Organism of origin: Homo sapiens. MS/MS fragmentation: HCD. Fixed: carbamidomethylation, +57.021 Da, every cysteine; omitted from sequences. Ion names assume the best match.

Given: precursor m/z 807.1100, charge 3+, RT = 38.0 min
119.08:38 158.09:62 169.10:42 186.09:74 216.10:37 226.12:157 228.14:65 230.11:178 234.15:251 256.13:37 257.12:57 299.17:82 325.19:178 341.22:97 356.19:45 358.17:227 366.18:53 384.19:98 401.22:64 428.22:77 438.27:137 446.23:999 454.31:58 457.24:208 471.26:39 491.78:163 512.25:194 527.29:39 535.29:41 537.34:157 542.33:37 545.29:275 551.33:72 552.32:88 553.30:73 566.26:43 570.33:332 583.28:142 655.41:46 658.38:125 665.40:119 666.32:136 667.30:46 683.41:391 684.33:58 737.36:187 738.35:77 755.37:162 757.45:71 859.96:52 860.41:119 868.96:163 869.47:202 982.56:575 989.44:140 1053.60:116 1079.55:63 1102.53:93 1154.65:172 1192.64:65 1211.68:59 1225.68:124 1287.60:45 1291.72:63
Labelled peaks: int(PA) = 169.10, int(SQ) = 216.10, int(PQ) = 226.12, int(QV) = 228.14, b2 = 230.11, y2 = 234.15, int(PAS) = 256.13, int(QQ) = 257.12, int(PQV) = 325.19, int(QVL) = 341.22, int(QQV) = 356.19, b3 = 358.17, int(PASQ) = 384.19, y4-H2O = 428.22, int(PQVI) = 438.27, y4 = 446.23, int(QVLI) = 454.31, b4 = 457.24, y9++ = 491.78, int(PASQQ) = 512.25, int(PQVIV) = 537.34, a5 = 542.33, y5 = 545.29, b5-H2O = 552.32, b5-NH3 = 553.30, b5 = 570.33, int(PASQQA) = 583.28, a6 = 655.41, y6 = 658.38, b6-H2O = 665.40, b6 = 683.41, y7 = 757.45, y17-H2O++ = 859.96, y17++ = 868.96, y17++ 13C = 869.47, y9 = 982.56, y10 = 1053.60, y11 = 1154.65, y12 = 1225.68
Candidates, best first:
* TQQVLIPASQQATAPQVIVPDSK - near certain
Mods: none
Precursor error: -1.5 ppm
Matched intensity: 77%
Bond coverage: 14 of 22
From protein: Transcription initiation factor IIA subunit 1 (GTF2A1, P52655)
Organism: Homo sapiens
Order taken from the database: T1-Q2, P7-Q11, P15-Q16, P20-D21, S22-K23